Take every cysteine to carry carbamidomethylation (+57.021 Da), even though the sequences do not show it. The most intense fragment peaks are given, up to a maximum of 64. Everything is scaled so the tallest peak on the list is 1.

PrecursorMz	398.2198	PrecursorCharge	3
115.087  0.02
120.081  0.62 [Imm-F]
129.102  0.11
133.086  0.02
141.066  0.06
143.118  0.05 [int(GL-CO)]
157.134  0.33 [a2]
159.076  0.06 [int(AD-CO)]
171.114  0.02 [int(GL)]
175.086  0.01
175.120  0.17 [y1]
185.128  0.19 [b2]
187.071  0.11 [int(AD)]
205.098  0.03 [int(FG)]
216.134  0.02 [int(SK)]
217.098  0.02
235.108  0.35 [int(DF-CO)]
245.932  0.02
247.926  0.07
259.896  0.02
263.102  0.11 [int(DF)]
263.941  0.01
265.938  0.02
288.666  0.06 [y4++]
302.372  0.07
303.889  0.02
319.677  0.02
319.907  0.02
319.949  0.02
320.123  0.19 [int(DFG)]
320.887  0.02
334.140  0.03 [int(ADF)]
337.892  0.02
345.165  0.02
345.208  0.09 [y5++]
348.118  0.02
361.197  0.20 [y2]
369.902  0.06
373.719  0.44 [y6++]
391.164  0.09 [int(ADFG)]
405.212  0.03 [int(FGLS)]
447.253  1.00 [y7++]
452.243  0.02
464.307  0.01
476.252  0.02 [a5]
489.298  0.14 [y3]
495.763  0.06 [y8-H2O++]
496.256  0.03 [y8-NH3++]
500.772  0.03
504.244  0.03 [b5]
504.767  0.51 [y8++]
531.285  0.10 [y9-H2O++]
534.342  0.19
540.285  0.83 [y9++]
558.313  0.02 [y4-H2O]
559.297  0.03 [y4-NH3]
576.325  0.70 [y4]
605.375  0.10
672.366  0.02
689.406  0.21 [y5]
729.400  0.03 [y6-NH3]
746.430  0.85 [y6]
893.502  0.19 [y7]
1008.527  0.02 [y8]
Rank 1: IADFGLSKWR
Posterior probability: 0.99
Mods: none | Calculated monoisotopic mass: 1191.6400 Da | Mass error: -2.1 ppm | Bond coverage: 9 of 9 | From protein: Receptor-interacting serine/threonine-protein kinase 2 (RIPK2, O43353) | Protein's organism: Homo sapiens | Residues whose order the peaks leave open: none

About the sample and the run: The sample was prepared from Homo sapiens. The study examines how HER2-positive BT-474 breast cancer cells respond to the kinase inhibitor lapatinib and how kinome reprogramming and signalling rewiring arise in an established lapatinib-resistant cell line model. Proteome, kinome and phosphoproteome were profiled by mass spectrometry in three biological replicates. Experimental condition: material: cultured breast cancer cells. The protease here was trypsin. Tandem mass spectra were obtained by HCD.